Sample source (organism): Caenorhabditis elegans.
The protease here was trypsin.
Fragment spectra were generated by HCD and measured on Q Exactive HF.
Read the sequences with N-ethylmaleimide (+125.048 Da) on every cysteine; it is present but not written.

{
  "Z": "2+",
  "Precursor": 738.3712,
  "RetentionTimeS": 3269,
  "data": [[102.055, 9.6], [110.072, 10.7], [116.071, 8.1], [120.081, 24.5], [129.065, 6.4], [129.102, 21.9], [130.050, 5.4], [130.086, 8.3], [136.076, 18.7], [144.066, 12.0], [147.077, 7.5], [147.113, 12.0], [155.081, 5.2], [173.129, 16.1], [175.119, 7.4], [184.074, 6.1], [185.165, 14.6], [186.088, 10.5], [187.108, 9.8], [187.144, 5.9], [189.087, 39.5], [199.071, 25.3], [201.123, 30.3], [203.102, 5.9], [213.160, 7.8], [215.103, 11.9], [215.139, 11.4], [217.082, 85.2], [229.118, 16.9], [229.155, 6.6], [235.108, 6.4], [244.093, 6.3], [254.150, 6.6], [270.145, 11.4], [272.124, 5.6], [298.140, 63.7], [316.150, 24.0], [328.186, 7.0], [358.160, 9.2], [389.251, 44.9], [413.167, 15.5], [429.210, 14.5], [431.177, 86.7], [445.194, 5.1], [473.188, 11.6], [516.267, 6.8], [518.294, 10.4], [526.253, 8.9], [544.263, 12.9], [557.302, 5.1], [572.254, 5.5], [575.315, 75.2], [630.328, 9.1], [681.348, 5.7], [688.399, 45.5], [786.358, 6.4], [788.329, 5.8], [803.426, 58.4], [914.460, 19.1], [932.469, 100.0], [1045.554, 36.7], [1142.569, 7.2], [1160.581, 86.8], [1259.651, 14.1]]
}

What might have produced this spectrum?
DTVDIEDIGEK[+114.0429]K, strong, 90%

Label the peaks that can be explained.
147.11 [y1], 389.25 [y2], 518.29 [y3], 575.32 [y4], 688.40 [y5], 803.43 [y6], 932.47 [y7], 1045.55 [y8], 1160.58 [y9], 1259.65 [y10], 630.33 [y10^2+], 217.08 [b2], 316.15 [b3], 431.18 [b4], 544.26 [b5], 788.33 [b7], 129.10 [y1-H2O], 130.09 [y1-NH3], 557.30 [y4-H2O], 914.46 [y7-H2O], 1142.57 [y9-H2O], 199.07 [b2-H2O], 298.14 [b3-H2O], 413.17 [b4-H2O], 526.25 [b5-H2O], 189.09 [a2], 516.27 [a5], 173.13 [int TV-CO], 187.11 [int VD-CO], 201.12 [int TV], 215.10 [int VD], 229.12 [int DI], 328.19 [int VDI], 358.16 [int DIE], 429.21 [int GEK[+114.0429]], 473.19 [int DIED], 102.06 [immonium E]

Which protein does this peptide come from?
Kinesin like protein (klp-17, Q9NL51), residues 84 to 95 (not unique: other genes encoding it, 1).

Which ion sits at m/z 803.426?
m/z 803.426 corresponds to y6, i.e. the last 6 residues (DIGEKK), charge 1+.

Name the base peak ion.
m/z 932.469 is due to y7, that is, the last 7 residues (EDIGEKK), charge 1+.